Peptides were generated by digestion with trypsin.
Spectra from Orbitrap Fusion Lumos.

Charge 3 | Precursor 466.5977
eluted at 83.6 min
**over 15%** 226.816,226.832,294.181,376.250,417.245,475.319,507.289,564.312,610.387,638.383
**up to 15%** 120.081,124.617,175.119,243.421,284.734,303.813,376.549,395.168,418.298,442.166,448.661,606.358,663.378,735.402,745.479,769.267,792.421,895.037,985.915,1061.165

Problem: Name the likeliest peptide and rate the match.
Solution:
1. (tmtpro)-AMVEVFLER 99%

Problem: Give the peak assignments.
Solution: 175.119 is y1, 417.245 is y3, 564.312 is y4, 663.378 is y5, 792.421 is y6, 376.250 is b1, 507.289 is b2, 606.358 is b3, 735.402 is b4, 120.081 is imm. F

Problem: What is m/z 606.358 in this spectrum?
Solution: m/z 606.358 corresponds to b3, i.e. the first 3 residues (AMV), charge 1+.

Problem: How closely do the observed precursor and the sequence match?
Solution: By calculation the m/z is 466.5976, which means an error of +0.3 ppm.

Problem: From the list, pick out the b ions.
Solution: b1, b2, b3 and b4.

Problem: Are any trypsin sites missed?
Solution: No site was missed.